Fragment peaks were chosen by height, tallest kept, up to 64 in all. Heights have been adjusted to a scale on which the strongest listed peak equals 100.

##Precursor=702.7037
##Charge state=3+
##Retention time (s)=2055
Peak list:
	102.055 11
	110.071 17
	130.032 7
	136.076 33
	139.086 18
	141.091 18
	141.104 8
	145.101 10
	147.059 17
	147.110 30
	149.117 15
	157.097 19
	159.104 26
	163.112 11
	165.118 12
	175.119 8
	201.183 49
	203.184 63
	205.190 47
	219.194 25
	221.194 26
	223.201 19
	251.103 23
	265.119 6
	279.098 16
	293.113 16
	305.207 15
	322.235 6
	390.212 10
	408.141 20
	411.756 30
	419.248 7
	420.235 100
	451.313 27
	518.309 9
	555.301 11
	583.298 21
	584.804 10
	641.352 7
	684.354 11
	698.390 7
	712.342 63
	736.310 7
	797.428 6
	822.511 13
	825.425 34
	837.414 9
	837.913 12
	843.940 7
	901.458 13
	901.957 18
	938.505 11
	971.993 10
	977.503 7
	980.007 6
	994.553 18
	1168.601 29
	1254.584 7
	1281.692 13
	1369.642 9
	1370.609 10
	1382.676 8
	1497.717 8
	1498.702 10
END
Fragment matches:
451.313 y1
822.511 y4
411.756 y4++
994.553 y6
1168.601 y7
584.804 y7++
1281.692 y8
641.352 y8++
843.940 y11++
420.235 b1
583.298 b2
712.342 b3
825.425 b4
938.505 b5
555.301 a2
684.354 a3
797.428 a4
102.055 imm E
136.076 imm Y
Candidates: {"[+304.2054]-DYELLC[+71.0371]GDNTRK[+304.2054]": 0.90}
Modifications: an iTRAQ 8-plex tag on the N-terminus, propionamide on C6 and an iTRAQ 8-plex tag on K12; Formula: C76[13C]14H148N24[15N]2O29S; Calculated mass: 2105.1037 Da; Intensity explained: 39%; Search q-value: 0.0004

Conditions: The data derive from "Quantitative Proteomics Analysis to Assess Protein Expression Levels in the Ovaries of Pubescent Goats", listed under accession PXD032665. Source species: Capra hircus. Sample details: strain: Anhui white goat; material: ovary; itraq mix: prepubertal and pubertal ovaries. The peptides result from digestion with trypsin. The measurements were made on Q Exactive HF.